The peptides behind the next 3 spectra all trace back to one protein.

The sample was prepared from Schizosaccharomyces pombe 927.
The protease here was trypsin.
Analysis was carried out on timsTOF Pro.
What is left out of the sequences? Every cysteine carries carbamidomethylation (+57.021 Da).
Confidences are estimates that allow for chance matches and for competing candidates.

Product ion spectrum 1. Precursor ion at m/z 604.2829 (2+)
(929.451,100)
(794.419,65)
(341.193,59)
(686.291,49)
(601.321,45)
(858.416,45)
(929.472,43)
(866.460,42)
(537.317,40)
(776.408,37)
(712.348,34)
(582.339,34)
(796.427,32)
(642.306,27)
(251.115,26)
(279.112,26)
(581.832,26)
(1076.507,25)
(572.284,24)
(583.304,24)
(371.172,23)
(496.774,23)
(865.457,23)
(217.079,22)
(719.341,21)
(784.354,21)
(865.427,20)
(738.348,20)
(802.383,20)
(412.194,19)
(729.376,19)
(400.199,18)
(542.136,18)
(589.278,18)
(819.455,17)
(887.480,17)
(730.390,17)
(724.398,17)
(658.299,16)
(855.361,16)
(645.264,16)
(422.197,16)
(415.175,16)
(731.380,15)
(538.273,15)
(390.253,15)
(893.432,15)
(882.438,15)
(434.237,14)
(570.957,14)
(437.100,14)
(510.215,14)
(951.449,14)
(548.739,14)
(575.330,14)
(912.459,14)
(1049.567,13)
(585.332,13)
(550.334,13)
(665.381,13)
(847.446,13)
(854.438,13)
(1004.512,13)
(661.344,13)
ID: MFAEQM[Oxidation]IGHK (99%)
Identified fragments: 279.112 -> b2; 341.193 -> y3; 537.317 -> y5-CH4SO; 572.284 -> prec-CH4SO++; 601.321 -> y5; 712.348 -> y6-NH3; 729.376 -> y6; 794.419 -> y7-CH4SO; 858.416 -> y7; 865.457 -> y8-CH4SO; 929.451 -> y8; 1076.507 -> y9

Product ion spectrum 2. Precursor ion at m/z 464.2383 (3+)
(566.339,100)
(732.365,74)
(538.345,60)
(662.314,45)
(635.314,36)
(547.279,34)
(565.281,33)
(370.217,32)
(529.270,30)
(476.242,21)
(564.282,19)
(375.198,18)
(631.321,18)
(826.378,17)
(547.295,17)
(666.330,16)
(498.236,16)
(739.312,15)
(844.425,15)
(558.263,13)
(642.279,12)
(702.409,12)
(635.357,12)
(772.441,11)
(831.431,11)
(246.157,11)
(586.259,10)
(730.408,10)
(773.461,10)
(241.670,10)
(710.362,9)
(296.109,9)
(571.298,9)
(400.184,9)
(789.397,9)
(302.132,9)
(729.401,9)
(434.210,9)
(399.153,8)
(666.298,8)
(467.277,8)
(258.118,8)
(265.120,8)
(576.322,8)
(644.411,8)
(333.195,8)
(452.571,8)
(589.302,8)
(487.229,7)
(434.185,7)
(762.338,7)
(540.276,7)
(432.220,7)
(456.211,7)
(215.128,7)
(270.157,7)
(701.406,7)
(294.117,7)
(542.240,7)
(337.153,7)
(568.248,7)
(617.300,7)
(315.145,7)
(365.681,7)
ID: GGVRPVYDATEAR (99%)
Identified fragments: 246.157 -> y2; 302.132 -> int ATE; 370.217 -> b4; 375.198 -> y3; 467.277 -> b5; 476.242 -> y4; 529.270 -> y5-H2O; 538.345 -> a6; 547.279 -> y5; 564.282 -> b11-H2O++; 566.339 -> b6; 589.302 -> y10++; 662.314 -> y6; 701.406 -> a7; 729.401 -> b7; 844.425 -> b8

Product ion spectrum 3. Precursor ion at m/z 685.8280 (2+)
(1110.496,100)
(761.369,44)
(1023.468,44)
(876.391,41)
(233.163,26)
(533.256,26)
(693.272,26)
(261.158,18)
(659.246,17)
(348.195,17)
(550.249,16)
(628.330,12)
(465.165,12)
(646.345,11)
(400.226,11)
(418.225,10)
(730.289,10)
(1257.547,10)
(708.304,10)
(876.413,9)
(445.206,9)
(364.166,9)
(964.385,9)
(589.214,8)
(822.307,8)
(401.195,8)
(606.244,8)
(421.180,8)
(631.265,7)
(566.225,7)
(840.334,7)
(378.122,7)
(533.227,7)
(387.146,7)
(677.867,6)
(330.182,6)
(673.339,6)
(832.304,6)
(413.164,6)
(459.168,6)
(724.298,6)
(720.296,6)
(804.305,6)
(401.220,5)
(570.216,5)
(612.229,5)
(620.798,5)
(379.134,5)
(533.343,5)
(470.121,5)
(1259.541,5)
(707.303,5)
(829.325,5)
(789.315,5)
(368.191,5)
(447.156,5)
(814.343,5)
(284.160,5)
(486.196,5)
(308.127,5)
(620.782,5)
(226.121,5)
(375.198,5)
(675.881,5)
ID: IFSFDDLDEAAK (99%)
Identified fragments: 233.163 -> a2; 261.158 -> b2; 330.182 -> b3-H2O; 348.195 -> b3; 400.226 -> y4-H2O; 401.195 -> y4-NH3; 418.225 -> y4; 465.165 -> int SFDD; 533.256 -> y5; 620.782 -> y11-NH3++; 628.330 -> y6-H2O; 646.345 -> y6; 707.303 -> b6-H2O; 761.369 -> y7; 876.391 -> y8; 1023.468 -> y9; 1110.496 -> y10; 1257.547 -> y11

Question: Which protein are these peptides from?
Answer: Succinate--CoA ligase [ADP-forming] subunit beta, mitochondrial (SPCC1620.08, O94415).

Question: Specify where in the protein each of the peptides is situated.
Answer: GGVRPVYDATEAR (87-99), MFAEQMIGHK (100-109), IFSFDDLDEAAK (397-408).

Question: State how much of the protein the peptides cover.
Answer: Of the 433 residues in the protein, the peptides cover 35, or 8%.